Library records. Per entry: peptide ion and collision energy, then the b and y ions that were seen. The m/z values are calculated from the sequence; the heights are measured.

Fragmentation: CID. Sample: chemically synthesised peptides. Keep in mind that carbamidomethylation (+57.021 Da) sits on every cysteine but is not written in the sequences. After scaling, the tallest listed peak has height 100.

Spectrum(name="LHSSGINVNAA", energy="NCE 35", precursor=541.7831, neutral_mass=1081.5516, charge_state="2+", peaks=[(161.092,1,"y2"),(251.150,1,"b2"),(275.135,6,"y3"),(374.203,2,"y4"),(404.719,4,"b8²⁺"),(461.741,16,"b9²⁺"),(482.236,2,"b5"),(488.246,13,"y5"),(497.259,100,"b10²⁺"),(595.320,15,"b6"),(709.363,6,"b7"),(808.431,20,"b8"),(922.474,9,"b9")])

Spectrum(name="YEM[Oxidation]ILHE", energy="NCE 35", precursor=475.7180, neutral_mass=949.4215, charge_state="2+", peaks=[(148.060,3,"y1"),(285.119,19,"y2"),(293.113,43,"b2"),(329.665,2,"y5²⁺"),(394.186,2,"y6²⁺"),(398.203,17,"y3"),(402.191,18,"b6²⁺"),(440.149,21,"b3"),(511.287,29,"y4"),(553.233,6,"b4"),(658.323,100,"y5"),(666.317,7,"b5"),(787.365,13,"y6"),(803.376,10,"b6")])

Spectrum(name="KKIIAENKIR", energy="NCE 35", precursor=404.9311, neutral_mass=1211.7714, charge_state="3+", peaks=[(129.102,10,"b2²⁺"),(175.119,3,"y1"),(185.644,2,"b3²⁺"),(208.653,1,"y3²⁺"),(242.186,1,"b4²⁺"),(257.197,6,"b2"),(265.674,28,"y4²⁺"),(288.203,8,"y2"),(330.195,2,"y5²⁺"),(342.226,1,"b6²⁺"),(365.714,6,"y6²⁺"),(370.281,4,"b3"),(399.248,69,"b7²⁺"),(416.298,3,"y3"),(422.256,9,"y7²⁺"),(463.295,3,"b8²⁺"),(478.798,47,"y8²⁺"),(483.365,2,"b4"),(519.837,3,"b9²⁺"),(530.341,7,"y4"),(542.846,100,"y9²⁺"),(554.402,1,"b5"),(659.383,2,"y5"),(683.445,8,"b6"),(730.421,4,"y6"),(843.505,2,"y7")])

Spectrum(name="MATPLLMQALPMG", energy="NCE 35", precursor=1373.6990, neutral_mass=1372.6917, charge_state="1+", peaks=[(627.353,2,"b6"),(747.353,2,"y7"),(758.394,2,"b7"),(860.437,3,"y8"),(886.453,3,"b8"),(957.490,15,"b9"),(1070.574,100,"y10"),(1167.626,2,"b11"),(1171.621,1,"y11"),(1298.667,12,"b12")])

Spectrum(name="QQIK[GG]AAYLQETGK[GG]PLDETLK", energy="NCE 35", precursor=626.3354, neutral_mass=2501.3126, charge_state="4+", peaks=[(257.124,2,"b2"),(260.197,1,"y2"),(306.677,2,"b4²⁺"),(342.195,2,"b5²⁺"),(353.201,7,"y8³⁺"),(359.703,5,"y6²⁺"),(361.245,1,"y3"),(370.208,7,"b3"),(372.208,1,"y9³⁺"),(377.714,4,"b6²⁺"),(405.891,2,"y10³⁺"),(408.229,76,"y7²⁺"),(448.905,2,"y11³⁺"),(459.246,5,"b7²⁺"),(490.287,6,"y4"),(491.591,5,"y12³⁺"),(515.788,11,"b8²⁺"),(529.298,23,"y8²⁺"),(557.809,62,"y9²⁺"),(563.297,18,"b13³⁺"),(579.817,8,"b9²⁺"),(583.640,24,"y14³⁺"),(595.648,15,"b14³⁺"),(605.314,24,"y5"),(607.319,12,"y15³⁺"),(608.333,35,"y10²⁺"),(612.346,14,"b4"),(633.343,1,"b15³⁺"),(644.338,5,"b10²⁺"),(671.685,3,"b16³⁺"),(672.854,14,"y11²⁺"),(683.383,3,"b5"),(694.862,5,"b11²⁺"),(711.711,16,"y17³⁺"),(714.699,12,"b17³⁺"),(718.398,10,"y6"),(723.373,15,"b12²⁺"),(736.883,34,"y12²⁺"),(748.382,2,"b18³⁺"),(749.406,28,"y18³⁺"),(754.421,7,"b6"),(786.076,3,"b19³⁺"),(792.092,4,"y19³⁺"),(793.425,61,"y13²⁺"),(815.451,100,"y7"),(844.442,13,"b13²⁺"),(874.957,42,"y14²⁺"),(910.475,9,"y15²⁺"),(917.484,2,"b7"),(945.994,10,"y16²⁺"),(1030.568,1,"b8")])

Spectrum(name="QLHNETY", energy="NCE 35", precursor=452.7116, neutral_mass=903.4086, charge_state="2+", peaks=[(182.081,93,"y1"),(242.150,2,"b2"),(247.130,1,"b4²⁺"),(283.129,33,"y2"),(311.651,3,"b5²⁺"),(332.140,3,"y5²⁺"),(362.175,52,"b6²⁺"),(379.209,7,"b3"),(412.171,6,"y3"),(493.252,2,"b4"),(526.214,4,"y4"),(622.294,22,"b5"),(663.273,5,"y5"),(723.342,100,"b6")])

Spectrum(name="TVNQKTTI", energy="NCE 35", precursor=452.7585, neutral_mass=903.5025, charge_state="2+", peaks=[(132.102,2,"y1"),(201.123,31,"b2"),(233.150,6,"y2"),(315.166,3,"b3"),(334.197,2,"y3"),(336.687,2,"b6²⁺"),(352.701,16,"y6²⁺"),(387.211,11,"b7²⁺"),(402.235,2,"y7²⁺"),(443.225,47,"b4"),(462.292,5,"y4"),(571.320,3,"b5"),(590.351,5,"y5"),(672.367,7,"b6"),(704.394,100,"y6"),(773.415,17,"b7")])